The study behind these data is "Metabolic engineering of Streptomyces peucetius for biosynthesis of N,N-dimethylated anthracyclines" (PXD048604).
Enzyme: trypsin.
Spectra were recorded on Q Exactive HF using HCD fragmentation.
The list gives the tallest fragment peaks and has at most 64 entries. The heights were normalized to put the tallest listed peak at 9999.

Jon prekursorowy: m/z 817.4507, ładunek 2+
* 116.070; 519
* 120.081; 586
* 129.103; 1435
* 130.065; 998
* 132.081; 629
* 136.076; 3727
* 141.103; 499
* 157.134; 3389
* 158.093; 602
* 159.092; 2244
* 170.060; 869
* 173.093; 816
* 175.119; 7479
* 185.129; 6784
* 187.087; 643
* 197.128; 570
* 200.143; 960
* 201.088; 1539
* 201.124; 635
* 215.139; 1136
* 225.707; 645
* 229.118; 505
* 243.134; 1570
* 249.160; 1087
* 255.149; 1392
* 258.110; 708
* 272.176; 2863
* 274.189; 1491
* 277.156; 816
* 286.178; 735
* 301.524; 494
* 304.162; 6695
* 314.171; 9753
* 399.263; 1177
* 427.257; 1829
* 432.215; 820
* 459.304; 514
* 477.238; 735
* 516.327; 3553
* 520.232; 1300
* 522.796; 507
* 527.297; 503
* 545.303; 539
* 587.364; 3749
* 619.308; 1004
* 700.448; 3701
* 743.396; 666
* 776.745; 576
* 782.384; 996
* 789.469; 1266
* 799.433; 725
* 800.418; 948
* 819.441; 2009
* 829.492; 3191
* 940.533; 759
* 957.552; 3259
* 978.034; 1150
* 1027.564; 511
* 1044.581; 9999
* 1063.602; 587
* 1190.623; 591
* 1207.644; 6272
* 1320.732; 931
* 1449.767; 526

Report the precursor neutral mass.
The m/z less the proton mass (1.00728), all multiplied by 2, is 1632.887 Da.

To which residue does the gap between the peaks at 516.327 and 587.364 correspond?
Difference 71.037, in line with alanine (A) (residue mass 71.037).

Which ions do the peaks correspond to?
136.076 [Imm-Y] | 157.134 [a2] | 158.093 [y1-NH3] | 173.093 [AE-CO internal] | 175.119 [y1] | 185.129 [b2] | 201.088 [AE internal] | 215.139 [EL-CO internal] | 243.134 [EL internal] | 249.160 [LY-CO internal] | 258.110 [QE internal] | 274.189 [y2] | 277.156 [LY internal] | 286.178 [a3] | 314.171 [b3] | 399.263 [a4] | 427.257 [b4] | 459.304 [y3] | 477.238 [AELY internal] | 516.327 [y4] | 522.796 [y9²⁺] | 587.364 [y5] | 700.448 [y6] | 829.492 [y7] | 957.552 [y8] | 1027.564 [y9-NH3] | 1044.581 [y9] | 1190.623 [y10-NH3] | 1207.644 [y10] | 1320.732 [y11] | 1449.767 [y12]

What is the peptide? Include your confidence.
* LAELYSQELAGK(cam)VR, probability 0.90

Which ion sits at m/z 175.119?
The signal at m/z 175.119 corresponds to y1, namely the last residue (R), charge 1+.

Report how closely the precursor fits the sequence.
Calculated m/z 817.4490 implies an error of +2.0 ppm.

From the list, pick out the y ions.
y1, y2, y3, y4, y5, y6, y7, y8, y9, y10, y11 and y12.